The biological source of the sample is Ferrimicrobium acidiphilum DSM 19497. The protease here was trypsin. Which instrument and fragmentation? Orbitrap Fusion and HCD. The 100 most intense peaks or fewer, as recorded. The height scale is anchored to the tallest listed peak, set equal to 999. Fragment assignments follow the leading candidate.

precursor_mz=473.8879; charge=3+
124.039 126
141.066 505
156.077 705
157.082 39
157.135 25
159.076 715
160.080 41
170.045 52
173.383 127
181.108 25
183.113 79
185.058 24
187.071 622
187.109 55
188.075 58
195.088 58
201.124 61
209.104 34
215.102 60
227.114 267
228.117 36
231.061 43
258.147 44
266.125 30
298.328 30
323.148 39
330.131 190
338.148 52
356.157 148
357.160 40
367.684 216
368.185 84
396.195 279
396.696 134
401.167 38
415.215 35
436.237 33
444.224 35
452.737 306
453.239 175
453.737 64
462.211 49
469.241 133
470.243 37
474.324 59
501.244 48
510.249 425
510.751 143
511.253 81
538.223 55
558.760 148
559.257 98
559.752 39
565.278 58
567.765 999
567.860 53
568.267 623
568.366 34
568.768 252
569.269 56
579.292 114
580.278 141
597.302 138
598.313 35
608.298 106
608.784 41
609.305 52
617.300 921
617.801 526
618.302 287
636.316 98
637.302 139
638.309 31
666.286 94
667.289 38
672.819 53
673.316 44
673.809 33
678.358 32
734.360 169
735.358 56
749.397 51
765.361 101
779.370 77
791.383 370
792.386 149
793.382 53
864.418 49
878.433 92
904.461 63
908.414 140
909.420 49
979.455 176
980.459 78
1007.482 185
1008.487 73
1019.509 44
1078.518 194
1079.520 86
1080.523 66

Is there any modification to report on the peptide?
None.

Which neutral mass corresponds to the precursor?
The value is 1418.642 Da, the product of (m/z − 1.00728) and 3.

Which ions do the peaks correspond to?
y1 = 156.077, y2 = 227.114, y3 = 356.157, y4 = 469.241, y5 = 597.302, y6 = 734.360, y6²⁺ = 367.684, y7 = 791.383, y7²⁺ = 396.195, y8 = 904.461, y8²⁺ = 452.737, y9²⁺ = 510.249, y10²⁺ = 567.765, y11²⁺ = 617.300, b2 = 187.071, b4 = 401.167, y2-H2O = 209.104, y3-H2O = 338.148, y5-H2O = 579.292, y5-NH3 = 580.278, y8-NH3²⁺ = 444.224, y9-H2O²⁺ = 501.244, y10-H2O²⁺ = 558.760, y11-H2O²⁺ = 608.298, y11-NH3²⁺ = 608.784, y12-H2O²⁺ = 672.819, a2 = 159.076, a3 = 258.147, int. VD-CO = 187.109, int. GH = 195.088, int. VD = 215.102, int. DD = 231.061, int. HQ = 266.125, int. GHQ = 323.148, int. VDD = 330.131, y1 isotope = 157.082, a2 isotope = 160.080, b2 isotope = 188.075, y2 isotope = 228.117, y3 isotope = 357.160, y6²⁺ isotope = 368.185, y7²⁺ isotope = 396.696, y8²⁺ isotope = 453.239, y8²⁺ 2nd isotope = 453.737, y4 isotope = 470.243, y9²⁺ isotope = 510.751, y9²⁺ 2nd isotope = 511.253, y10-H2O²⁺ isotope = 559.257, y10²⁺ isotope = 568.267, y10²⁺ 2nd isotope = 568.768, y10²⁺ 3rd isotope = 569.269, y11²⁺ isotope = 617.801, y11²⁺ 2nd isotope = 618.302, y12-H2O²⁺ isotope = 673.316, y6 isotope = 735.358, y7 isotope = 792.386

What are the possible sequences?
GEVDDLGHQIEAH, very strong, 99%

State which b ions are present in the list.
b2 and b4.

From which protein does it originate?
Isocitrate dehydrogenase [NADP] (icd1, A0A0D8FWG7), residues 387 to 399.

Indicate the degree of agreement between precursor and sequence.
Theoretical m/z 473.8882; mass error -0.5 ppm.

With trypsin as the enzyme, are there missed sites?
No, none.